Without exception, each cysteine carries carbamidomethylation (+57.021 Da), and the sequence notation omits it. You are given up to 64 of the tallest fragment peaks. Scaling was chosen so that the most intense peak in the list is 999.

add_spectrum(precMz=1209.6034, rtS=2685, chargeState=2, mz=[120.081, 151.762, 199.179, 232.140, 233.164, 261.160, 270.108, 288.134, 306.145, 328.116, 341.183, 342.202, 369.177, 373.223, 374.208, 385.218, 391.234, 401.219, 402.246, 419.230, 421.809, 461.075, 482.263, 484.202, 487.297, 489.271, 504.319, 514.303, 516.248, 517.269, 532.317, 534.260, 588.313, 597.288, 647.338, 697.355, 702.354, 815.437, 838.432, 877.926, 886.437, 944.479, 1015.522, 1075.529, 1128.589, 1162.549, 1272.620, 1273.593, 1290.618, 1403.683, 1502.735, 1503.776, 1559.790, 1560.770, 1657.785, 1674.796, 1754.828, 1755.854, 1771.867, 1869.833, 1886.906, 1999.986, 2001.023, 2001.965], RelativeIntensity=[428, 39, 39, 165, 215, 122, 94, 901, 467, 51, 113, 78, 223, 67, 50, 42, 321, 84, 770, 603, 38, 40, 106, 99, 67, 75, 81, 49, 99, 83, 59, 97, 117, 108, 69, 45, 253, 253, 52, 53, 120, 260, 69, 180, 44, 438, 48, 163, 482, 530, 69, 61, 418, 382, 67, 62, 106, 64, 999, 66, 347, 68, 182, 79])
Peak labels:
  232.14 y2 +GR
  402.25 y4 +GI
  517.27 y5 +D
  588.31 y6 +A
  702.35 y7 +N
  815.44 y8 +I
  944.48 y9 +E
  1075.53 y10 +M
  1162.55 y11 +S
  1290.62 y12 +Q
  1403.68 y13 +I
  1502.74 y14 +V
  1559.79 y15 +G
  1674.80 y16 +D
  1771.87 y17 +P
  886.44 y17++
  1886.91 y18 +D
  1999.99 y19 +I
  306.15 b3 +GTF
  419.23 b4 +I
  532.32 b5 +I
  647.34 b6 +D
  1015.52 b10
  1128.59 b11 +I
  385.22 y4-NH3
  1272.62 y12-H2O
  1273.59 y12-NH3
  1657.79 y16-NH3
  1754.83 y17-NH3
  877.93 y17-NH3++
  1869.83 y18-NH3
  288.13 b3-H2O
  401.22 b4-H2O
  514.30 b5-H2O
  391.23 a4
  504.32 a5
  233.16 int(FI-CO)
  261.16 int(FI)
  270.11 int(PDG)
  328.12 int(DPD)
  342.20 int(IID)
  369.18 int(PDGV)
  482.26 int(PDGVI)
  489.27 int(FIID)
  120.08 immonium F
Proposed peptides: {"GTFIIDPDGVIQSMEINADGIGR": "confident, 99%"}
PTMs: none | Precursor error: +1.1 ppm | Explained intensity: 86% | Cleavages seen: 18 of 22 | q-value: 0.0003 | Observed mass: 2417.192 Da | Stretches of unproven order: G1-F3, G20-I21, G22-R23

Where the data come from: The proteins underwent trypsin digestion. The peptide ions were fragmented by HCD; the mass spectrometer was Q Exactive HF.